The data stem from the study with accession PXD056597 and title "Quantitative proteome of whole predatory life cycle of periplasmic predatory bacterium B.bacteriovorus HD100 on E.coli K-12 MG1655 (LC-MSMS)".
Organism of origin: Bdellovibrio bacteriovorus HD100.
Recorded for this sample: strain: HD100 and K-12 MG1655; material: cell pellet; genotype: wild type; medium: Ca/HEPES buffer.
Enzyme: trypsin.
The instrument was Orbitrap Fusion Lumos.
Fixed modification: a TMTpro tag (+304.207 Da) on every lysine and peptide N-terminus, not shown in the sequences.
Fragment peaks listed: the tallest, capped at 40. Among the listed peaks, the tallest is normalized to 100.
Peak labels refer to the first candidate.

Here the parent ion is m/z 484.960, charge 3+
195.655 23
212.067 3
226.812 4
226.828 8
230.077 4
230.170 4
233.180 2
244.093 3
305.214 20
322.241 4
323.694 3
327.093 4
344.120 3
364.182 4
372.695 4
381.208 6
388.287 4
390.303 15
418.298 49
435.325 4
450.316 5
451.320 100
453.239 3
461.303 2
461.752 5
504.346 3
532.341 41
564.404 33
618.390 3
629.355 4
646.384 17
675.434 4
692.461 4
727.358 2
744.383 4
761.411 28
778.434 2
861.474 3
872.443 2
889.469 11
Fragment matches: 451.320 y1, 564.404 y2, 692.461 y3, 418.298 b1, 532.341 b2, 646.384 b3, 761.411 b4, 889.469 b5, 675.434 y3-NH3, 629.355 b3-NH3, 744.383 b4-NH3, 872.443 b5-NH3, 390.303 a1, 504.346 a2, 618.390 a3, 861.474 a5, 230.077 int ND, 244.093 int DQ, 344.120 int NND, 305.214 whole tag
Plausible peptides:
* INNDQIK (confidence 0.99)
PTMs: only the fixed ones
Elemental formula: C51[13C]14H111N13[15N]4O19
Calculated monoisotopic mass: 1451.8593 Da
Matched intensity: 78%
Protein's organism: Bdellovibrio bacteriovorus
Observed mass: 1451.858 Da